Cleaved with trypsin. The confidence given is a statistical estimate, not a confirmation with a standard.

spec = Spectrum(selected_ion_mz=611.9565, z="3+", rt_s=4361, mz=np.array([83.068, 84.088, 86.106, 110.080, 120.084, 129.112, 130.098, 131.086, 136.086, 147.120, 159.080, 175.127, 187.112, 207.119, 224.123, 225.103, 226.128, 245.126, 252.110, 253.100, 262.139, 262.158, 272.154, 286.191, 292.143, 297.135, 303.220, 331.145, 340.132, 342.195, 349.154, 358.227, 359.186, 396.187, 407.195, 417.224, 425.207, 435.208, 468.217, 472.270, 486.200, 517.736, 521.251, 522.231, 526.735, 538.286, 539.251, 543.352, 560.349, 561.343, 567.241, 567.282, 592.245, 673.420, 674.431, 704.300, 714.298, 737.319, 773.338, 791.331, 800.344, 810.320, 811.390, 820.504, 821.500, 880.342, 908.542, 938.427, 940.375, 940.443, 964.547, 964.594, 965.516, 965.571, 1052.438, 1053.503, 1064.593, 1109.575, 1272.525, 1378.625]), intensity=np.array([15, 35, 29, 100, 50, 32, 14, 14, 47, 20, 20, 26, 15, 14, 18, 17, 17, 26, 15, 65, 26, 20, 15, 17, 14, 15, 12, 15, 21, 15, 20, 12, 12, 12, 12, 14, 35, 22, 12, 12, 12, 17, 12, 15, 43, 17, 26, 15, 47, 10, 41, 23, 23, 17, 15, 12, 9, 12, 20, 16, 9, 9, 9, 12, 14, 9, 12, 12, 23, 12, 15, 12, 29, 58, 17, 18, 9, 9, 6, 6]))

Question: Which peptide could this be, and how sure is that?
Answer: HDSLNHSFNMLLYDK
Confidence in the match: confident, 99%

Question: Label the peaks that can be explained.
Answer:
* 262.139 = y2
* 425.207 = y3
* 538.286 = y4
* 253.100 = b2
* 340.132 = b3
* 567.241 = b5
* 704.300 = b6
* 791.331 = b7
* 396.187 = b7²⁺
* 938.427 = b8
* 1052.438 = b9
* 526.735 = b9²⁺
* 592.245 = b10²⁺
* 407.195 = y3-H2O
* 521.251 = y4-NH3
* 435.208 = b4-H2O
* 773.338 = b7-H2O
* 517.736 = b9-H2O²⁺
* 225.103 = a2
* 539.251 = a5
* 331.145 = int. SFN-H2O
* 349.154 = int. SFN

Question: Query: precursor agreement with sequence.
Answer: Calc. m/z 611.9578, error -2.1 ppm.

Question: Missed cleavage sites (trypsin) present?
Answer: It has none.

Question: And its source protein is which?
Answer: Lipoprotein (F7218_05150, A0A7K1P0Z7, Helicobacter pylori), residues 146 to 160.

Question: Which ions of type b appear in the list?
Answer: b2, b3, b5, b6, b7, b8, b9 and b10.